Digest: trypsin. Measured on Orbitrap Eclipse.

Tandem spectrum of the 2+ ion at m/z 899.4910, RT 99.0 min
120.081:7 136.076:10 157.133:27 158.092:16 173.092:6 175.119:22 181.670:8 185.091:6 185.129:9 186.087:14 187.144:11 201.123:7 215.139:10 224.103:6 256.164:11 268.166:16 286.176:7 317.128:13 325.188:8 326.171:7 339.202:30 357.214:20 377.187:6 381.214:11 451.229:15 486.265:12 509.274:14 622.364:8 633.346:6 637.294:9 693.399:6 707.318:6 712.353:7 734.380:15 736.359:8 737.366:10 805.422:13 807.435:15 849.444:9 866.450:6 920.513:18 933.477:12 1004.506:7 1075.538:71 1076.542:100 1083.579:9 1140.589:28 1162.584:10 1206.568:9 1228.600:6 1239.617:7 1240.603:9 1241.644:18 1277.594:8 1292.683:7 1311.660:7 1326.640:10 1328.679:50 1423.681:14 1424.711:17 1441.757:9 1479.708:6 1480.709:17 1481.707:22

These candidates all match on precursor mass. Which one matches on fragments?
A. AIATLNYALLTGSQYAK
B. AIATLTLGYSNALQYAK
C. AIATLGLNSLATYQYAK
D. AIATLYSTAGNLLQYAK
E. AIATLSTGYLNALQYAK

E fits best. For the b and y ions, the match counts are 8 for A, 10 for B, 8 for C, 9 for D and 14 for E.

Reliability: firm, 99%
Assignments:
- Imm-Y, 136.076
- a2, 157.133
- b2, 185.129
- y2-NH3, 201.123
- b3, 256.164
- int(IAT-H2O), 268.166
- int(IAT), 286.176
- b4-H2O, 339.202
- b4, 357.214
- y3, 381.214
- y4, 509.274
- y5, 622.364
- y6, 693.399
- y7, 807.435
- y8, 920.513
- y9, 1083.579
- y10, 1140.589
- y11, 1241.644
- y12-NH3, 1311.660
- y12, 1328.679
- y13, 1441.757
Probably co-isolated: NAMGPSYPELVADFER/2 at m/z 898.42, with y1 175.119, b2 186.087, b3 317.128, y3 451.229, y5 637.294, y6 736.359, y7 849.444, y9 1075.538, y13 1479.708